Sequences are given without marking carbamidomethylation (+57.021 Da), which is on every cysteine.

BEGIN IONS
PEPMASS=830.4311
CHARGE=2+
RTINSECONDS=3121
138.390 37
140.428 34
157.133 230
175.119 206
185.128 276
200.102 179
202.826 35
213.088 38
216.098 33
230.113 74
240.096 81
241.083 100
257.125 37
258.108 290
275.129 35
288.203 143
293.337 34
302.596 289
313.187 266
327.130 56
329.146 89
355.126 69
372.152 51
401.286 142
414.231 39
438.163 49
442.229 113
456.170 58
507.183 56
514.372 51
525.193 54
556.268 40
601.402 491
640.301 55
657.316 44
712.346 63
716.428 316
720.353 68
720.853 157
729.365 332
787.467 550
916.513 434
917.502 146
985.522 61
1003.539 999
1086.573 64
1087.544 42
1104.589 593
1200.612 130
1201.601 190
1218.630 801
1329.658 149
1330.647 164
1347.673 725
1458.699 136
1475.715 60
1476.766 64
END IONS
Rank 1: LAQENTSEADSLLLR (very high, 99%)
Mods: none; Formula: C69H118N20O27; Theoretical neutral mass: 1658.8475 Da; Explained intensity: 84%; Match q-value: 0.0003; Protein: linoleate 8R-lipoxygenase (ASPBRDRAFT_127895, A0A1L9UH05); Observed mass: 1658.848 Da; Residues whose order the peaks leave open: L1-A2
Matched peaks: y9 1003.539, y11 1218.630, y12 1347.673, y10 1104.589, y7 787.467, y5 601.402, y8 916.513, y13-H2O(2+) 729.365, y6 716.428, int QE 258.108, b2 185.128, b3 313.187, a2 157.133, y1 175.119, y11-NH3 1201.601, int AQ 200.102, y12-NH3 1330.647, y12-H2O 1329.658, y2 288.203, y3 401.286, y13-NH3 1458.699, y11-H2O 1200.612, b4 442.229, int AQE 329.146, int QE-H2O 240.096, int QE-CO 230.113, y10-H2O 1086.573, y9-H2O 985.522, int QEN 372.152, y4 514.372, b6 657.316, b5 556.268, a4 414.231, int NT 216.098

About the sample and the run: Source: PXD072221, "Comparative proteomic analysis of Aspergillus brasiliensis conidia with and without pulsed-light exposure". Species: Aspergillus brasiliensis CBS 101740. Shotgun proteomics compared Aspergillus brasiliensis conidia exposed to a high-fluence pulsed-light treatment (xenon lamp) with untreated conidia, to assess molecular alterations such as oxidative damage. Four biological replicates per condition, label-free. Recorded for this sample: strain: CBS 101740; material: conidia; treatment: untreated control; dose: 0 J/cm2. Proteolysis: trypsin. Measurements were performed with Q Exactive HF as the instrument.